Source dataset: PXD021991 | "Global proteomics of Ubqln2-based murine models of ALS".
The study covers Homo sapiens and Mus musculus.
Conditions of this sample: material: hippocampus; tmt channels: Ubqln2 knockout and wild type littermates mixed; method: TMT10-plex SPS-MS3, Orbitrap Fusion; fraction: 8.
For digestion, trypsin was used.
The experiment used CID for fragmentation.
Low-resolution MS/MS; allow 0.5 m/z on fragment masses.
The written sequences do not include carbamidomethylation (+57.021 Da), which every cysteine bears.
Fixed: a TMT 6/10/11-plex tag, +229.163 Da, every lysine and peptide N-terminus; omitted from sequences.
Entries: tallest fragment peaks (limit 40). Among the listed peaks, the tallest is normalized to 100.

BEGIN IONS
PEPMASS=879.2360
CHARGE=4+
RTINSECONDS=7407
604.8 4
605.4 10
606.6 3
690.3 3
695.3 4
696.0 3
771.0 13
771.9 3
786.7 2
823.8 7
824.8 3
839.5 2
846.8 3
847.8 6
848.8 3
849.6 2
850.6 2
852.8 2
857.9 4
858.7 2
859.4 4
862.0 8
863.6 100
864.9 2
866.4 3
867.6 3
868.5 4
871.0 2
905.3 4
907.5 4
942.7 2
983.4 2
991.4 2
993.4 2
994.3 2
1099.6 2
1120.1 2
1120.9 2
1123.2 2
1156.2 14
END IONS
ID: SM[+15.9949]IILQDSAPEVGDVPRPAPAATPPERPK (45%)
Observed mass: 3512.915 Da
Fragment assignments:
771.0  y20^3+
605.4  y15^3+
690.3  b4